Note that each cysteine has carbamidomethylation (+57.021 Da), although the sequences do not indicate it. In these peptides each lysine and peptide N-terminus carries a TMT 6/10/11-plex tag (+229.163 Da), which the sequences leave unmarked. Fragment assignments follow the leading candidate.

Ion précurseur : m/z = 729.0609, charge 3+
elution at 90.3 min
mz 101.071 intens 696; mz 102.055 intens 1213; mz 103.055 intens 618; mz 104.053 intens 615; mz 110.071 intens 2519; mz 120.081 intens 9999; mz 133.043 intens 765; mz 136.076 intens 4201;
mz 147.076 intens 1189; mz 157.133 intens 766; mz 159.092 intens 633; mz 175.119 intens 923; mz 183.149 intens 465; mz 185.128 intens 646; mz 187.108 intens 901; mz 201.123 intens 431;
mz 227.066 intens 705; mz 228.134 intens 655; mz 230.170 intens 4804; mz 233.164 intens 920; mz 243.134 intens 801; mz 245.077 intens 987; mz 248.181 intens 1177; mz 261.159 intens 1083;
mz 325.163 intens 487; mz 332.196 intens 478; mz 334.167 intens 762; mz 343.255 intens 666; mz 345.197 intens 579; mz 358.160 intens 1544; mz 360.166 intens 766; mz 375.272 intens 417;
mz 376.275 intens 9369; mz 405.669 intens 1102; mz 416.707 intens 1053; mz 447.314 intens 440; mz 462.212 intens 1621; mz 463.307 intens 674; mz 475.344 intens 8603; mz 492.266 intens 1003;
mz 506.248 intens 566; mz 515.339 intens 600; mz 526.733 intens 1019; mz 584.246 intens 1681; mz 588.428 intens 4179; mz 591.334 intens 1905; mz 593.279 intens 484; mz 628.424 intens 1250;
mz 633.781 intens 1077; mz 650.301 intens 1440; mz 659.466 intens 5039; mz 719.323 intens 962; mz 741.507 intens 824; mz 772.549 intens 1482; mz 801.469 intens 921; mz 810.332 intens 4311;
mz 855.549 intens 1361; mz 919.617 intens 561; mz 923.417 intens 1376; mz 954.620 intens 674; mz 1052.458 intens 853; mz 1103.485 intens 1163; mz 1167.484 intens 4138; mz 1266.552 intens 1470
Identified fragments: 376.275 (y1 +K), 475.344 (y2 +V), 588.428 (y3 +I), 659.466 (y4 +A), 772.549 (y5 +L), 919.617 (y6 +F), 506.248 (b2 +EM(+15.99)), 593.279 (b3 +S), 650.301 (b4 +G), 810.332 (b5 +C), 923.417 (b6 +L), 1052.458 (b7 +E), 1167.484 (b8 +D), 1266.552 (b9 +V), 1103.485 (b8-CH4SO), 157.133 (internal LA-CO), 185.128 (internal LA), 227.066 (internal ED-H2O), 233.164 (internal FL-CO), 243.134 (internal LE), 245.077 (internal ED), 261.159 (internal FL), 332.196 (internal FLA), 358.160 (internal LED), 102.055 (imm. E), 104.053 (imm. M), 120.081 (imm. F), 133.043 (imm. C(cam)), 230.170 (cleaved tag)
Potential peptides:
* EM(+15.99)SGCLEDVFLAIVK 99%
Modified residues: oxidation on M2
Precursor error: +1.5 ppm
Share of listed intensity explained: 66%
Bonds covered: 13 of 14
Protein's organism: Oreochromis niloticus
Precursor neutral mass: 2184.161 Da

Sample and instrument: Species sampled: Oreochromis niloticus niloticus. The sample: fraction: 10. Proteins were subjected to digestion with trypsin. The peptide ions were fragmented by HCD; the mass spectrometer was Q Exactive.